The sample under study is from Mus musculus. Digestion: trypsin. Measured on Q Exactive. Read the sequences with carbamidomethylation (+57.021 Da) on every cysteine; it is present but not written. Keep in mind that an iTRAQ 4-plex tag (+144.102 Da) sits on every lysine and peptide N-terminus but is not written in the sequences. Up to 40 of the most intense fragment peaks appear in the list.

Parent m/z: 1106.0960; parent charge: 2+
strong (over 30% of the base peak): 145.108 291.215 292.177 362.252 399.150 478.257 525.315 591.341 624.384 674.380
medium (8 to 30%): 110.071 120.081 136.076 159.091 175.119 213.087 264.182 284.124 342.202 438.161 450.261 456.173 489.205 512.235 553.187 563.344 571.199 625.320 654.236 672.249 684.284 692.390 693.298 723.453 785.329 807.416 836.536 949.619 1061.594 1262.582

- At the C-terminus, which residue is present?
  Lysine (K).

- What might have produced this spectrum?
  1. FWITN(deam)GPDADILVVYAK: near certain, 98%

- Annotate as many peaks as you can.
  imm F at 120.081, imm Y at 136.076, whole tag at 145.108, imm W at 159.091, int. PD at 213.087, a1 at 264.182, int. PDA at 284.124, y1 at 291.215, b1 at 292.177, int. DIL at 342.202, y2 at 362.252, int. PDAD at 399.150, a2 at 450.261, b2 at 478.257, int. PDADI at 512.235, y3 at 525.315, a3 at 563.344, b3 at 591.341, y4 at 624.384, int. PDADIL at 625.320, y11++ at 674.380, b4 at 692.390, y5 at 723.453, b5 at 807.416, y6 at 836.536, y7 at 949.619, b10 at 1262.582

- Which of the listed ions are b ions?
  b1, b2, b3, b4, b5 and b10.

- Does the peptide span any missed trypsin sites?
  None.